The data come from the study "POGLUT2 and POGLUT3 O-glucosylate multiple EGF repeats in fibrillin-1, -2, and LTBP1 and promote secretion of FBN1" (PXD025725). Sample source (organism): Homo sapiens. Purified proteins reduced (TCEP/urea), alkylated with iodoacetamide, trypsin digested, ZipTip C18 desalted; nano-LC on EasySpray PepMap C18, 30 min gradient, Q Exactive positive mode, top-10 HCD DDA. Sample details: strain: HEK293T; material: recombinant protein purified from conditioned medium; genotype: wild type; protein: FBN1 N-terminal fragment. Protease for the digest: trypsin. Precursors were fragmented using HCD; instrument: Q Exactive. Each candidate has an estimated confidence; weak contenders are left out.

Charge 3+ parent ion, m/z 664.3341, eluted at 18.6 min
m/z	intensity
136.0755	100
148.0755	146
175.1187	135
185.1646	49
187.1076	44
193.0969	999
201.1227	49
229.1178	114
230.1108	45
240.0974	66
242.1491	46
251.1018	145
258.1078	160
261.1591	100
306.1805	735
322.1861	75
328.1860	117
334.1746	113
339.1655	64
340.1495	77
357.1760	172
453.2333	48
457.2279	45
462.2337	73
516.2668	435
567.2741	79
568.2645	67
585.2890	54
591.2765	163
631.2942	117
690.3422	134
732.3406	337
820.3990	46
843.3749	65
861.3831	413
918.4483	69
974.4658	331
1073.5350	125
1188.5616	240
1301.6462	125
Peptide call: (cam)-YLQEVIDVLETDGHFR - 0.75 / other - 0.25
Fragment ions:
- 193.10: a1
- 306.18: a2
- 516.27: y4
- 861.38: y7
- 732.34: y6
- 974.47: y8
- 1188.56: y10
- 357.18: internal QEV
- 591.28: b4
- 258.11: internal QE
- 175.12: y1
- 690.34: b5
- 1073.54: y9
- 1301.65: y11
- 328.19: internal VID
- 631.29: y5
- 229.12: internal EV
- 334.17: b2
- 136.08: Y immonium
- 322.19: y2
- 462.23: b3
- 918.45: b7
- 240.10: internal QE-H2O
- 843.37: y7-H2O
- 339.17: internal QEV-H2O
- 201.12: internal EV-CO
- 820.40: y14-H2O++
- 242.15: internal LQ
- 457.23: internal EVID
- 230.11: internal QE-CO